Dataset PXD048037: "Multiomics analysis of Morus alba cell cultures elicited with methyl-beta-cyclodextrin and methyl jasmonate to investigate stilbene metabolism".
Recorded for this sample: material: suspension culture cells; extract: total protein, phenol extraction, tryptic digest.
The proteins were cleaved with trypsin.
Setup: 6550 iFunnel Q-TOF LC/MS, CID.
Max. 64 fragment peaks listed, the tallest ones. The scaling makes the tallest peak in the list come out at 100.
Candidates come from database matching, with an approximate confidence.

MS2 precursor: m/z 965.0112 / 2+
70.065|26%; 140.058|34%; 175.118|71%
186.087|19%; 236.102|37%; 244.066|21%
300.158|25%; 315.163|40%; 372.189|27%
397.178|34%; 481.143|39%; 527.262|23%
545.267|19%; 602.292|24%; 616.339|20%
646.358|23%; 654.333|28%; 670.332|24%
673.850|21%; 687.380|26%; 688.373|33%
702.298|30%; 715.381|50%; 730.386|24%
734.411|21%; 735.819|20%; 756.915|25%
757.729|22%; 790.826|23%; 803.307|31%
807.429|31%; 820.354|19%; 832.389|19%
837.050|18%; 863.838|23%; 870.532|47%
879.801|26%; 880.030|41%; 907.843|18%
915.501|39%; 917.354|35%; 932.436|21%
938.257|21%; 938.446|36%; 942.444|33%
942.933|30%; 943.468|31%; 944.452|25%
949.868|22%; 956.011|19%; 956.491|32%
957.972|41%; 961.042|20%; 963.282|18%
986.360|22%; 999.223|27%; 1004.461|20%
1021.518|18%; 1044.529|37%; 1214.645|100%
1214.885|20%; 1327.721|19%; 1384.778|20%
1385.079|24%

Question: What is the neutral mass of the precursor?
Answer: The value is 1928.008 Da, the product of (m/z − 1.00728) and 2.

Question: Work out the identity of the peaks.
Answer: 175.12: y1, 688.37: y6, 915.50: y8, 1044.53: y9, 1214.65: y11, 1327.72: y12, 1384.78: y13, 756.92: y14^2, 807.43: y15^2, 545.27: b5, 602.29: b6, 715.38: b7, 527.26: b5-18, 687.38: a7, 956.01: p-18^2, 956.49: p-17^2, 70.07: imm(P)

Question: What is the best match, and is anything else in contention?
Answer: APFTQGLGLENINVATQR [secure]

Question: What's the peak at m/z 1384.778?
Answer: You are looking at y13 at m/z 1384.778, which corresponds to the last 13 residues (GLGLENINVATQR), charge 1+.

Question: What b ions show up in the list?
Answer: b5, b6 and b7.

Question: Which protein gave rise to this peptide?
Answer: dihydrolipoyl dehydrogenase (L484_007729, W9QVW5, Morus notabilis), residues 356 to 373.